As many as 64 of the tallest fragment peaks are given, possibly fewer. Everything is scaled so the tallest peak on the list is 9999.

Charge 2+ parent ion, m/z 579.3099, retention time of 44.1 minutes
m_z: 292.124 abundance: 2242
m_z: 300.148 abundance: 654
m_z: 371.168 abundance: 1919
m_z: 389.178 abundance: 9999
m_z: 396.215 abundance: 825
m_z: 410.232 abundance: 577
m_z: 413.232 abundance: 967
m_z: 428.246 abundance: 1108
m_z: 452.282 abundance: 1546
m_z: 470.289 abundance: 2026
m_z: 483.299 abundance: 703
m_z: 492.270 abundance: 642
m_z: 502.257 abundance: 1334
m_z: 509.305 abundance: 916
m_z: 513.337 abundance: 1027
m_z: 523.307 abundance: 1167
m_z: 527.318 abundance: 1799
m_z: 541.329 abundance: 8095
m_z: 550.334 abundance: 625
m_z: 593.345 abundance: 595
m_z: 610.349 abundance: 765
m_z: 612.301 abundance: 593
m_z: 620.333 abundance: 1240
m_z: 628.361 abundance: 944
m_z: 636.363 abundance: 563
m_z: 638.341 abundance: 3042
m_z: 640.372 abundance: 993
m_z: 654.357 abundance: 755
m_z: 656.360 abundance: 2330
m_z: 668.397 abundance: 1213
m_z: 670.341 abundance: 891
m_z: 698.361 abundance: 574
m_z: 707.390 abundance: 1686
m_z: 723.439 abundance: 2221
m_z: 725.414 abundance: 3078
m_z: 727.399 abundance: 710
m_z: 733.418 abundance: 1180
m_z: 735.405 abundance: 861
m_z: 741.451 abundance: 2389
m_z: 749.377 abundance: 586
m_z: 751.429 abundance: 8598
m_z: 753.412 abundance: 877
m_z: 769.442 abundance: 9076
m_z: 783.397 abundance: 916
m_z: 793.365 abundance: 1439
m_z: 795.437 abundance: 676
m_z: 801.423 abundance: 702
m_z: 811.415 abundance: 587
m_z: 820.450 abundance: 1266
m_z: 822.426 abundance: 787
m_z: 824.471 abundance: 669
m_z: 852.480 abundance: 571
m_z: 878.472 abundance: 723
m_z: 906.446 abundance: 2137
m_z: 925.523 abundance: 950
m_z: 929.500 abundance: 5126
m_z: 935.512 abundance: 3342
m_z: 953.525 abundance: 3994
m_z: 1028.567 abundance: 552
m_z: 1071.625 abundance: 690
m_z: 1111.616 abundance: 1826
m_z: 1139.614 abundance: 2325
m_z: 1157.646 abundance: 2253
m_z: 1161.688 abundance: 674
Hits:
1. EVKLGELPSW 99%
Modifications: none
Elemental formula: C54H84N12O16
Monoisotopic mass: 1156.6128 Da
Precursor mass error: -6.5 ppm
Explained intensity: 58%
Bonds covered: 9 of 9
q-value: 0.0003
Residues the ladder does not order: none
Ions assigned: 292.124 y(2) | 300.148 internal-LGE | 371.168 y(3)-H2O | 389.178 y(3) | 413.232 internal-LGEL | 428.246 internal-KLGE | 452.282 b(4)-H2O | 470.289 b(4) | 502.257 y(4) | 509.305 b(5)-H2O | 527.318 b(5) | 628.361 a(6) | 638.341 b(6)-H2O | 656.360 b(6) | 670.341 y(6)-H2O | 741.451 a(7) | 751.429 b(7)-H2O | 769.442 b(7) | 783.397 y(7)-H2O | 801.423 y(7) | 925.523 a(9) | 929.500 y(8) | 935.512 b(9)-H2O | 953.525 b(9) | 1028.567 y(9)

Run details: The biological source of the sample is Homo sapiens. Recorded for this sample: material: pleural effusion cells; clinical group: epithelioid malignant pleural mesothelioma; extract: HLA class I peptides (W6/32 immunoprecipitation). No protease was used to prepare these peptides. Acquired on Bruker Daltonics timsTOF series.